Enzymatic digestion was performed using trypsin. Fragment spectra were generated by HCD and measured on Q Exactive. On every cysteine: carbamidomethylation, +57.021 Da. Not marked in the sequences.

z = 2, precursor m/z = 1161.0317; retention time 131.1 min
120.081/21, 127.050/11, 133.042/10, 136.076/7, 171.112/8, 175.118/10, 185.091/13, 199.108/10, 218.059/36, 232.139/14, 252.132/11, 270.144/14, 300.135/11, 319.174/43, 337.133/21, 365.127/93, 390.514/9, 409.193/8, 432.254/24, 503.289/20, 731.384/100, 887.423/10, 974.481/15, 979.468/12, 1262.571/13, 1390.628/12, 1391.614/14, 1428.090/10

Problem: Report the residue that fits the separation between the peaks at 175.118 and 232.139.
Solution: The peaks are 57.021 apart, matching glycine (G) with residue mass 57.021.

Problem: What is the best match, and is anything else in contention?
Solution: CGFPSPTAIQCQGWPMALSGR
Confidence in the match: 99%

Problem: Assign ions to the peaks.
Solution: Imm-F 120.081 | a1 133.042 | internal-PT-CO 171.112 | y1 175.118 | internal-PS 185.091 | internal-PT 199.108 | b2 218.059 | y2 232.139 | internal-PTA-H2O 252.132 | internal-PTA 270.144 | internal-PMA 300.135 | y3 319.174 | a3 337.133 | b3 365.127 | y4 432.254 | y5 503.289 | y7 731.384 | y9 974.481 | y11 1262.571 | y12 1390.628

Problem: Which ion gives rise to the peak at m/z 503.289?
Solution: The ion y5 gives the peak at m/z 503.289; it corresponds to the last 5 residues (ALSGR), charge 1+.

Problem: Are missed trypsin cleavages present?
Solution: No.